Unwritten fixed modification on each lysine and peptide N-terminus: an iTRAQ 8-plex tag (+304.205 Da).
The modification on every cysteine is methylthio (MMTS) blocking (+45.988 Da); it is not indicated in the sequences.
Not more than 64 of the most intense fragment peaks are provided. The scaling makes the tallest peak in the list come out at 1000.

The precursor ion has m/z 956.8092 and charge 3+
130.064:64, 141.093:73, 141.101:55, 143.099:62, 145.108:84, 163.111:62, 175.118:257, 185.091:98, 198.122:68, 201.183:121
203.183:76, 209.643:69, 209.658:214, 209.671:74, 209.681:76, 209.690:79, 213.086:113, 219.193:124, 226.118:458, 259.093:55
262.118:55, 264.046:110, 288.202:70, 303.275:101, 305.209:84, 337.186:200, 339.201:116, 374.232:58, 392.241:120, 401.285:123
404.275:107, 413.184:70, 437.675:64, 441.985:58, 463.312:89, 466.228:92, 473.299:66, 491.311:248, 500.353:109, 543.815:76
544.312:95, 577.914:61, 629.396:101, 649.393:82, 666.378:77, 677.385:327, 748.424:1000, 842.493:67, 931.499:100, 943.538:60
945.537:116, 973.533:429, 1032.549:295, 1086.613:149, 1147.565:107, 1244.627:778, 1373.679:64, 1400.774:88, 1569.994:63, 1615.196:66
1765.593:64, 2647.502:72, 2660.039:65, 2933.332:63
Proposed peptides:
1. SVWAPQIFNCGAPDTGNMEVLLR | confident, 99%
Calculated mass: 2867.4075 Da | Cleavages seen: 15 of 22
Ion assignments: [(175.118, "y1"), (288.202, "y2"), (401.285, "y3"), (500.353, "y4"), (629.396, "y5"), (931.499, "y8"), (1032.549, "y9"), (1147.565, "y10"), (1244.627, "y11"), (392.241, "b1"), (491.311, "b2"), (677.385, "b3"), (748.424, "b4"), (973.533, "b6"), (1086.613, "b7"), (473.299, "b2-H2O"), (463.312, "a2"), (649.393, "a3"), (945.537, "a6"), (185.091, "internal-PD-CO"), (198.122, "internal-PQ-CO"), (213.086, "internal-PD"), (226.118, "internal-PQ"), (262.118, "internal-FN"), (264.046, "internal-NC"), (339.201, "internal-PQI"), (305.209, "tag ion")]

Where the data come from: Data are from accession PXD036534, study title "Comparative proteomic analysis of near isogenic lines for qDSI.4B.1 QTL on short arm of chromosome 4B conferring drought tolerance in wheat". Taxon: Triticum aestivum. Sample conditions: strain: near-isogenic line pair qDSI.4B.1-8; material: flag leaf; time: 7 days after anthesis; fraction: 8. Digestion protease: trypsin. Recorded on Q Exactive HF.